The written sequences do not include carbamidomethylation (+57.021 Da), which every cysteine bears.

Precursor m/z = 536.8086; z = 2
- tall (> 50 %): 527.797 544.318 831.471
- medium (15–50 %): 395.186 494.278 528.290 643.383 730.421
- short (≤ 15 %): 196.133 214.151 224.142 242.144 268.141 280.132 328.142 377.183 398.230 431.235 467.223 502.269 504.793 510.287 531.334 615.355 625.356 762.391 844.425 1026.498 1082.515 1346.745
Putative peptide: QITSVLQQR
ID confidence: almost certain
PTMs: none | Elemental formula: C45H81N15O15 | Monoisotopic mass: 1071.6037 Da | Precursor error: -0.9 ppm | Bonds covered: 5 of 8 | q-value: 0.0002 | Protein match: Nostrin (Nostrin, Q6WKZ7) | Order not fixed by the main ion series: Q1-I2, Q7-R9
Fragment annotation:
831.471 → y_7
527.797 → prec-H2O^2
544.318 → y_4
730.421 → y_6
643.383 → y_5
528.290 → prec-NH3^2
224.142 → b_2-H2O
431.235 → y_3
625.356 → b_6-NH3
214.151 → a_2

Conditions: Species sampled: Mus musculus. Recorded for this sample: time: adult. Proteins were proteolysed with trypsin. Analysis was carried out on TripleTOF 5600.